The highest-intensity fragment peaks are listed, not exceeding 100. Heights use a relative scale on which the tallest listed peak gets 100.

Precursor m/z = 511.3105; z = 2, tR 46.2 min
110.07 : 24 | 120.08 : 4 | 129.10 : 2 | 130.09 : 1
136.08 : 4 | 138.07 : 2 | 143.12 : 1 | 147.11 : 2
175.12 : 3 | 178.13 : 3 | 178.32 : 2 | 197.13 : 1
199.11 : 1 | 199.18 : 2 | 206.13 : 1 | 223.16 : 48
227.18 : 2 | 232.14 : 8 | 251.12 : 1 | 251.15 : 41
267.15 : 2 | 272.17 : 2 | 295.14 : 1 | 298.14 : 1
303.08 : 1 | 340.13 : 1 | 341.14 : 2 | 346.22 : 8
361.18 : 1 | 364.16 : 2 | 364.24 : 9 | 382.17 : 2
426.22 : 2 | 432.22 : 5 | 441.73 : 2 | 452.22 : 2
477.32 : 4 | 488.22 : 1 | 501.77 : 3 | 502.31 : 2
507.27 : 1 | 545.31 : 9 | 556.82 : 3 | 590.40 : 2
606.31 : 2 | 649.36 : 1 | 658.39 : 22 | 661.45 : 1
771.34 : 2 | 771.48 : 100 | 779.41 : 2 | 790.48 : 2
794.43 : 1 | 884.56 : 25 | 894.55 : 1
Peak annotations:
771.48,y7
223.16,a2
251.15,b2
884.56,y8
110.07,immonium H
658.39,y6
364.24,b3
545.31,y5
232.14,y2
346.22,b3-H2O
432.22,y4
477.32,b4
175.12,y1
227.18,int(II)
502.31,parent-H2O++
199.18,int(II-CO)
790.48,b7
590.40,b5
661.45,b6
361.18,y3
What it could be: {"HIILLAEGR": "50%", "HILLLAEGR": "50%"}
These differ only by I and L, which have the same mass.
Measured neutral mass: 1020.606 Da

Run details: Organisms in this study: Yarrowia lipolytica and Rhodotorula toruloides. The sample: strain: IFO0880; material: cells; method: label-free data-dependent acquisition, Orbitrap Fusion Lumos. enzyme=trypsin. Tandem mass spectra were obtained by HCD.